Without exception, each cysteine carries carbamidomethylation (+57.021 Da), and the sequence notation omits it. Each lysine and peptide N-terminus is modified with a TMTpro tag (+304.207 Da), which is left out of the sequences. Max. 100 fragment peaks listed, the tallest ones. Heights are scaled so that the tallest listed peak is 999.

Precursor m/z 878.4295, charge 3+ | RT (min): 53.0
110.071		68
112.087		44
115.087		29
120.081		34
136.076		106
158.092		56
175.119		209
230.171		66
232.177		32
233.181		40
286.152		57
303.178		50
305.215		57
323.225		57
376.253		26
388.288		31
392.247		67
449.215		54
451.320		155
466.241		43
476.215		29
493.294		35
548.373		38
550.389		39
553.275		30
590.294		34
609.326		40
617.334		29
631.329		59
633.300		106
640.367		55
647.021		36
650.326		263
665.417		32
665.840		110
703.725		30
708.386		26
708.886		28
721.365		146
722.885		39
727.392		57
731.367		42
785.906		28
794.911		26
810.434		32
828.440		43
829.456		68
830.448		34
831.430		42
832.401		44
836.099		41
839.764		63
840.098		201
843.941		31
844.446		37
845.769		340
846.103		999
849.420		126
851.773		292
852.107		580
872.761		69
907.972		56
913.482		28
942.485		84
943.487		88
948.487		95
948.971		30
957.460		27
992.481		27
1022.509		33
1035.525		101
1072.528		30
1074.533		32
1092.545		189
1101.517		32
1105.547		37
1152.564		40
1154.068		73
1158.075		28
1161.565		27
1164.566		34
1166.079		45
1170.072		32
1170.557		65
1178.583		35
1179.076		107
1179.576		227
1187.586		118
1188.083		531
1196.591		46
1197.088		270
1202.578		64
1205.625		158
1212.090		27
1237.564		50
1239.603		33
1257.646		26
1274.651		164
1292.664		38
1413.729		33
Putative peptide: STFSTNYRS(ph)LGSVQAPSYGAR
Confidence in the match: very high
Mass error: +2.3 ppm | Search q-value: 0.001 | From protein: Keratin, type I cytoskeletal 18 (KRT18, P05783) | Residues: 7-27 | Stretches of unproven order: G19-A20
What each peak is: {"imm(R-NH3)": 112.087, "imm(F)": 120.081, "imm(Y)": 136.076, "y1-NH3": 158.092, "y1": 175.119, "y3-NH3": 286.152, "y3": 303.178, "intact tag": 305.215, "b1": 392.247, "y4-NH3": 449.215, "y4": 466.241, "int(PSYGA)": 476.215, "b2": 493.294, "y5": 553.275, "b8 2+": 631.329, "y6-NH3": 633.300, "b3": 640.367, "y6": 650.326, "b9-H3PO4 2+": 665.840, "y7": 721.365, "b4": 727.392, "b5-H2O": 810.434, "b5": 828.440, "y8-NH3": 832.401, "b13-H3PO4 2+": 843.941, "b13-H3PO4 2+ iso1": 844.446, "prec-H3PO4 3+": 845.769, "prec-H3PO4 3+ iso1": 846.103, "y8": 849.420, "prec-NH3 3+": 872.761, "b14-H3PO4 2+": 907.972, "b6": 942.485, "b15-H3PO4 2+": 943.487, "y9": 948.487, "b15 2+": 992.481, "y10": 1035.525, "y20-H3PO4 2+": 1072.528, "y11-H2O": 1074.533, "y11": 1092.545, "b7": 1105.547, "y12": 1205.625, "y13-H3PO4": 1274.651}

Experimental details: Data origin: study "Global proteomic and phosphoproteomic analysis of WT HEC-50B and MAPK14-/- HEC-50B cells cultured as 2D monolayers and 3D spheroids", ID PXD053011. Sample source (organism): Homo sapiens. Sample conditions: strain: HEC-50B; material: cells; time: 12 days culture; extract: phosphopeptides (Fe-NTA enrichment); mixed conditions: wild type and MAPK14 knockout, 2D monolayer and 3D spheroid; fraction: 4. Cleaved with trypsin. Measured on Orbitrap Exploris 480 (HCD).